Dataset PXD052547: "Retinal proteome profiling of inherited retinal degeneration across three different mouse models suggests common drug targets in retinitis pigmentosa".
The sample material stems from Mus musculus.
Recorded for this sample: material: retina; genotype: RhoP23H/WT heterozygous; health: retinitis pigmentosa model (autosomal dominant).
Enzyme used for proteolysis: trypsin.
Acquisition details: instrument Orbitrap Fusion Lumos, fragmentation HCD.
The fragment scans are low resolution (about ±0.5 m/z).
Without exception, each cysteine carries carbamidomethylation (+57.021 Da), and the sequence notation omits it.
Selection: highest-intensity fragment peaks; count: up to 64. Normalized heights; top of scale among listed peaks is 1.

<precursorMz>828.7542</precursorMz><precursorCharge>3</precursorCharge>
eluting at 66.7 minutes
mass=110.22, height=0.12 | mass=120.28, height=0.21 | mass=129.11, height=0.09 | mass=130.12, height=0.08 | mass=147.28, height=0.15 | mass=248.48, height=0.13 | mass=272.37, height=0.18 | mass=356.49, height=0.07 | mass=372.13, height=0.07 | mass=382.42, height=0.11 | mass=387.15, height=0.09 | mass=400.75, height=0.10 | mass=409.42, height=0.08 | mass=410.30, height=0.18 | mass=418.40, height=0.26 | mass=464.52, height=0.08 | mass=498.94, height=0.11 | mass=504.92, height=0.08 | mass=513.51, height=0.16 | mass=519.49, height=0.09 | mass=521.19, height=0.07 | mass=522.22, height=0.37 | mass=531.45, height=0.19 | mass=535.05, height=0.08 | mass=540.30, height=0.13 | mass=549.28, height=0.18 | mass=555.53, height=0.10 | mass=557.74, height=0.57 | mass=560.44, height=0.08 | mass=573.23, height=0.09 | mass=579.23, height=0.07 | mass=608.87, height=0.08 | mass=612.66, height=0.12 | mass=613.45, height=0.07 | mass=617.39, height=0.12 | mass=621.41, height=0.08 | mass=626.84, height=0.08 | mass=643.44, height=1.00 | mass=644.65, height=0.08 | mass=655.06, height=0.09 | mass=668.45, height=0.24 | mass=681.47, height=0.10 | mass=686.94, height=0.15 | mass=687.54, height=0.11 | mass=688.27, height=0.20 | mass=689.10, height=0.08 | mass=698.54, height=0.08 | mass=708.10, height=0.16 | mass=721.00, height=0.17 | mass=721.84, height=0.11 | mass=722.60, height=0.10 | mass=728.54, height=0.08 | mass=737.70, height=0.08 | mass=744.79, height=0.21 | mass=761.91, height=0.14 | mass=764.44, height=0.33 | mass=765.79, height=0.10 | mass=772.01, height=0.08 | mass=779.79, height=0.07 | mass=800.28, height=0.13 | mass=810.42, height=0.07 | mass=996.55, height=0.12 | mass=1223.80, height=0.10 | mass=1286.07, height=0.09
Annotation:
- y1 +K, 147.28
- y2 +T, 248.48
- y4 +GL, 418.40
- y5 +L, 531.45
- y6 +H, 668.45
- y9 +AEQ, 996.55
- y9^2, 498.94
- y11 +NL, 1223.80
- y11^2, 612.66
- y14^3 +NAF, 519.49
- b4, 410.30
- b5 +Y, 573.23
- b6 +N, 687.54
- b7 +L, 800.28
- b7^2, 400.75
- b9^2 +QN, 522.22
- b10^2 +A, 557.74
- b12^2 +FN, 688.27
- b13^2 +L, 744.79
- y1-H2O, 129.11
- Imm-H, 110.22
- Imm-F, 120.28
Likeliest peptide: SNAHYNLQNAFNLAEQHLGLTK isolated at M+1 0.45; or SNAHYNLQN[Deamidated]AFNLAEQHLGLTK 0.35; or SNAHYNLQ[Deamidated]NAFNLAEQHLGLTK 0.05; or other 0.15
Protein's organism: Mus musculus
Observed mass: 2483.241 Da (M+1 peak)